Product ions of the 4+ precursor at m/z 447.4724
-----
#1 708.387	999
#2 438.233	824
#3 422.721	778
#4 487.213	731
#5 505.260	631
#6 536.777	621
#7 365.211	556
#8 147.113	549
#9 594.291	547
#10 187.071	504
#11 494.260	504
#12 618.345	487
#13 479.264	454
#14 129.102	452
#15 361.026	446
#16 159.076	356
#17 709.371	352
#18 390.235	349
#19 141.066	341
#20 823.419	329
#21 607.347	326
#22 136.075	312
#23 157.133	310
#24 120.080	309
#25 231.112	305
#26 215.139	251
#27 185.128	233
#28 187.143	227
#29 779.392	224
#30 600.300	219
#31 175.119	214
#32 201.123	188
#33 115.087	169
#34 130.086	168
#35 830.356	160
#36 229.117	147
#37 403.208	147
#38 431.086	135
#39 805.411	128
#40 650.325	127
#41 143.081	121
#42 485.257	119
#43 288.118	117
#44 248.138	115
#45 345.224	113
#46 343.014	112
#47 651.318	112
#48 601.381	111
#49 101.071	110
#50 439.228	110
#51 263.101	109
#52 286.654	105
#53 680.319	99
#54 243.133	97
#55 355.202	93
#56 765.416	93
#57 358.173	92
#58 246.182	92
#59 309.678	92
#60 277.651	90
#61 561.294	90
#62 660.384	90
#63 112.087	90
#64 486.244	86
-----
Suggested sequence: DGKGEIDDIDNLGNRR
How sure: 99%
Modifications: none; Molecular formula: C71H119N25O29; Error: -0.0 ppm; Order taken from the database: D1-G4, N11-R15
Assigned peaks: imm(R-17) at 112.087 | y1 at 175.119 | y4-17(2+) at 243.133 | b4 at 358.173 | y6(2+) at 365.211 | y7(2+) at 422.721 | y8(2+) at 479.264 | y4-17 at 485.257 | b5 at 487.213 | y9(2+) at 536.777 | y10(2+) at 594.291 | b6 at 600.300 | b8 at 830.356
Likely also present: ADTIEFAK [z=2] - y1 at 147.113 | b2 at 187.071 | b3 at 288.118 | y4 at 494.260 | y5 at 607.347 | y6 at 708.387 | y7 at 823.419

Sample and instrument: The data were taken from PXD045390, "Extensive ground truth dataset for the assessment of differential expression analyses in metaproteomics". Protein digestion was performed with trypsin. The spectra come from Orbitrap Exploris 480, and fragmentation was by HCD.